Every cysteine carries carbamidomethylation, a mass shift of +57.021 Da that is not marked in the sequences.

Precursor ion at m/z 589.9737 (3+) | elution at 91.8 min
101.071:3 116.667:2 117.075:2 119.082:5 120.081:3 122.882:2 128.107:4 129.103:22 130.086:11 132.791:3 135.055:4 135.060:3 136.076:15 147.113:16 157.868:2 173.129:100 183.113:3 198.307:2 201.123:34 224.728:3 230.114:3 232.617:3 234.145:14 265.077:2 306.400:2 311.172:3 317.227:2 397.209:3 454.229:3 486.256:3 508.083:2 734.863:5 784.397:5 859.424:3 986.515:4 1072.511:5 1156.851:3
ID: SLVTQELRQMQGYSK [strong]
Elemental formula: C75H126N22O25S; Calculated monoisotopic mass: 1766.8985 Da; Mass error: +0.4 ppm; Share of listed intensity explained: 79%; Protein match: Myosin XVB (Myo15b, I7HPW8); Position in protein: 2896-2910; Species: Mus musculus
Explained peaks: y1+ (147.113), y2+ (234.145), y3+ (397.209), y4+ (454.229), y12++ (734.863), y13++ (784.397), b2+ (201.123), y1-H2O+ (129.103), y1-NH3+ (130.086), b2-H2O+ (183.113), a2+ (173.129), internal-TQ (230.114), immonium Q (101.071), immonium Y (136.076)

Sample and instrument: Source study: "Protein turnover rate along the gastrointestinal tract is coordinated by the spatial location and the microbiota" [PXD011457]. Sample source (organism): Mus musculus. Experimental condition: fraction: SAX fraction pH 11. The digesting enzyme was trypsin. Fragmentation: HCD.